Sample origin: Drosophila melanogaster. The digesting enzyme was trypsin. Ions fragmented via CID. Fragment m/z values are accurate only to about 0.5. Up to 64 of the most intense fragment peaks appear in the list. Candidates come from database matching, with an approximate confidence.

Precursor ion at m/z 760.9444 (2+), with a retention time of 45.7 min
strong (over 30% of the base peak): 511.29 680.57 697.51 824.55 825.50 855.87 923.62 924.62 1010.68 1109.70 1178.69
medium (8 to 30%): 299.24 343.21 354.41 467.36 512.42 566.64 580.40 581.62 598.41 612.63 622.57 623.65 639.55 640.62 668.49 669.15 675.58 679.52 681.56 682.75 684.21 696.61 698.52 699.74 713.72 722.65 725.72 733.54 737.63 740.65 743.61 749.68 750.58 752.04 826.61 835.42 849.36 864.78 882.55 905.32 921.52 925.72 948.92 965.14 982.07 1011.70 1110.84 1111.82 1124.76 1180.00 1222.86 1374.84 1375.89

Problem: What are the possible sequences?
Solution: NALISVVGQQPAPVK, very strong, 99%

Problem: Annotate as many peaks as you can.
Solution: y3 = 343.21, y5 = 511.29, y6 = 639.55, y8 = 824.55, y9 = 923.62, y11 = 1109.70, y12 = 1222.86, y13(2+) = 668.49, b3 = 299.24, b6 = 598.41, b7 = 697.51, b9 = 882.55, b10 = 1010.68, b12 = 1178.69, b14 = 1374.84, b6-H2O = 580.40, b7-H2O = 679.52, precursor-H2O(2+) = 752.04, y5 13C = 512.42, b7 13C = 698.52, y8 13C = 825.50, y9 13C = 924.62, b10 13C = 1011.70, y11 13C = 1110.84, b14 13C = 1375.89

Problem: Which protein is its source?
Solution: Negative elongation factor A (Nelf-A, Q86NP2), residues 150 to 164.

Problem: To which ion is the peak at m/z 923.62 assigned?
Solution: m/z 923.62 is identified as y9, representing the last 9 residues (VGQQPAPVK), charge 1+.